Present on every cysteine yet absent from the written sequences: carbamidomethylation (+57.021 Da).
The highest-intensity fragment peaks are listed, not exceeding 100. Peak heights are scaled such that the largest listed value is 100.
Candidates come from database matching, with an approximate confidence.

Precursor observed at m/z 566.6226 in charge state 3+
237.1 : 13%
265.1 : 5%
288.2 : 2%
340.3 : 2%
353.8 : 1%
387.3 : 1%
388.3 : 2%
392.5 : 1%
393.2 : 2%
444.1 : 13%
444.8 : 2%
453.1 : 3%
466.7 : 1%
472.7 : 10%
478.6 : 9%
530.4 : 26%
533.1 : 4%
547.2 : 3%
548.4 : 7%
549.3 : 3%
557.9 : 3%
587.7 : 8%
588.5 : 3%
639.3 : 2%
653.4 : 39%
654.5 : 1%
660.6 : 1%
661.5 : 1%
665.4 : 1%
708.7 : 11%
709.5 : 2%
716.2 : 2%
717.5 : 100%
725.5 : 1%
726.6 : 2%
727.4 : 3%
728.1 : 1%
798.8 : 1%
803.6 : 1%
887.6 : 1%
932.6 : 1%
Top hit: TYQMDPANR(+10)LEALR(+10)
ID confidence: 0.90
Alternative assignments: none
Elemental formula: C59[13C]12H116N14[15N]8O23S
Share of listed intensity explained: 76%
Backbone bonds with an ion: 5 of 13
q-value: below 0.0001
Neutral mass: 1696.846 Da
Labelled peaks: 237.1 is a2, 265.1 is b2, 472.7 is y8-H2O++ or y12-H2O+++, 478.6 is y12+++, 530.4 is y9++, 533.1 is y13+++, 587.7 is y10++, 639.3 is b5, 653.4 is y11++, 708.7 is y12-H2O++ or y12-NH3++, 717.5 is y12++

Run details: Taxonomy: Staphylococcus aureus subsp. aureus str. Newman. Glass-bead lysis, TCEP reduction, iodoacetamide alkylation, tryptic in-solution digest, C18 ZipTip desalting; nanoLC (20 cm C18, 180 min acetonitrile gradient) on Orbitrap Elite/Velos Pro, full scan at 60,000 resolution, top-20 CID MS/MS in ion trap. Recorded for this sample: strain: Newman; material: cells; medium: chemically defined medium without methionine; treatment: methionine addition after methionine deprivation; dose: 10 mM methionine. Digestion of the proteins employed trypsin. Expect fragment mass errors of up to 0.5 m/z.